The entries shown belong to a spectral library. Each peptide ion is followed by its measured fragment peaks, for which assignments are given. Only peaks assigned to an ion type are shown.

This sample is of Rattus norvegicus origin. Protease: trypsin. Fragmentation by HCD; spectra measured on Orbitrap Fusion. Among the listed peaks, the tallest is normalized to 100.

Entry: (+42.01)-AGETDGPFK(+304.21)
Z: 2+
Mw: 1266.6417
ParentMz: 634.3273
# m/z (Th)	RelativeIntensity (%)	ion
171.076	17.75	b2
270.108	18.65	internal DGP
272.124	6.40	a3
274.103	7.91	internal TDG
288.119	11.21	internal GET
300.119	18.38	b3
305.214	21.11	tag ion
401.167	5.89	b4
451.320	100.00	y1
598.388	44.12	y2
695.441	45.80	y3
752.462	36.23	y4
867.489	9.96	y5
END
Conf.: very high, 99%

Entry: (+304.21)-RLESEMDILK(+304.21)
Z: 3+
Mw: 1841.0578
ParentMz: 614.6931
# m/z (Th)	RelativeIntensity (%)	ion
305.214	12.46	tag ion
352.224	4.65	b3^2
451.320	45.09	y1
460.262	13.83	b5^2
525.782	4.43	b6^2
564.404	27.91	y2
583.295	100.00	b7^2
639.838	14.76	b8^2
677.488	13.88	y3
686.416	5.39	b3-NH3
696.380	4.10	b9^2
792.515	6.04	y4
902.490	6.51	b5-NH3
919.515	4.94	b5
1148.558	8.51	b7-NH3
1165.583	38.84	b7
1278.668	7.51	b8
1363.755	6.32	y9-H2O
1391.751	5.85	b9
END
Conf.: very high, 99%

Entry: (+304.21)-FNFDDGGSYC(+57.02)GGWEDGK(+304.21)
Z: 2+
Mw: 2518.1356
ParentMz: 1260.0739
# m/z (Th)	RelativeIntensity (%)	ion
305.215	66.63	tag ion
424.288	34.81	a1
451.320	51.69	y1
452.283	38.84	b1
508.342	100.00	y2
566.325	26.64	b2
623.368	11.22	y3
713.393	12.37	b3
752.411	27.10	y4
828.422	41.77	b4
943.447	39.70	b5
1000.467	16.91	b6
1052.533	14.83	y7
1057.491	14.31	b7
1144.522	15.95	b8
END
Conf.: very high, 99%